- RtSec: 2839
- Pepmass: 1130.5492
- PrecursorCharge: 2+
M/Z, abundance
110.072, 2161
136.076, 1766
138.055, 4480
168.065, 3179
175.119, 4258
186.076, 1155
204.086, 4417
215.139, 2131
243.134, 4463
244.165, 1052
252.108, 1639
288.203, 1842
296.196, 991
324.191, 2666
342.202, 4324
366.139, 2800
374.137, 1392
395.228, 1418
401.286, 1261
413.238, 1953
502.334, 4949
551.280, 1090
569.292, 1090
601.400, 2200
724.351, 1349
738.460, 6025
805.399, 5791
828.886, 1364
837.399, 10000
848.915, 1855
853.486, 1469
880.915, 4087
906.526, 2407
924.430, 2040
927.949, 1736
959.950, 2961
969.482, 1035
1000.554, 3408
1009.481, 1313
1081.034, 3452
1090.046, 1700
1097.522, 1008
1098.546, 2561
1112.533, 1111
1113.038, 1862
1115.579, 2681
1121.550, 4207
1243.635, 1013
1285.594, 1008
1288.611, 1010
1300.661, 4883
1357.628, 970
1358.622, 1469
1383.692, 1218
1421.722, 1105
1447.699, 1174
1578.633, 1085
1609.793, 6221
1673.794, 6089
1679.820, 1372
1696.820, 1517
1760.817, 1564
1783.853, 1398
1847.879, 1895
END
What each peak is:
175.119  y1 +R
288.203  y2 +L
401.286  y3 +L
502.334  y4 +T
601.400  y5 +V
738.460  y6 +H
853.486  y7 +D
1000.554  y8 +F
1115.579  y9 +D
1243.635  y10 +Q
1300.661  y11 +G
1447.699  y12 +M[+15.9949]
724.351  y12^2+
1673.794  y14 +PE
837.399  y14^2+
1760.817  y15 +S
880.915  y15^2+
924.430  y16^2+ +S
959.950  y17^2+ +A
1009.481  y18^2+ +V
243.134  b2 +EL
342.202  b3 +V
413.238  b4 +A
1098.546  y9-NH3
1383.692  y12-CH4SO
1609.793  y14-CH4SO
805.399  y14-CH4SO^2+
828.886  y14-NH3^2+
1696.820  y15-CH4SO
848.915  y15-CH4SO^2+
1783.853  y16-CH4SO
927.949  y17-CH4SO^2+
324.191  b3-H2O
395.228  b4-H2O
569.292  b6-H2O
215.139  a2
1121.550  parent-H2O^2+
374.137  internal PEM[+15.9949]
110.072  H immonium
Candidates: {"ELVASSPEM[+15.9949]GQDFDHVTLLR": 0.99}
Elemental formula: C97H154N26O34S | Theoretical neutral mass: 2259.0841 Da | Mass error: -0.1 ppm | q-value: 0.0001 | Protein: Spectrin beta chain, erythrocytic (SPTB, P11277) | Protein's organism: Homo sapiens | Observed mass: 2259.084 Da

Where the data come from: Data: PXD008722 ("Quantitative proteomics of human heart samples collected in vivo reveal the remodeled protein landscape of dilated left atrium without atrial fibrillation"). Sample organism: Homo sapiens. Deep label-free proteomics of cardiac biopsies taken during mitral valve surgery from patients with mitral valve regurgitation and dilated left atrium but no atrial fibrillation, comparing right atrium, left atrium and left ventricle. These runs cover only right atrial biopsies from three individuals, each pre-fractionated into 12 high-pH fractions. Sample details: material: right atrium biopsy; clinical group: mitral valve regurgitation; fraction: 12. Protease used: trypsin. How were the spectra acquired? On Q Exactive, using HCD.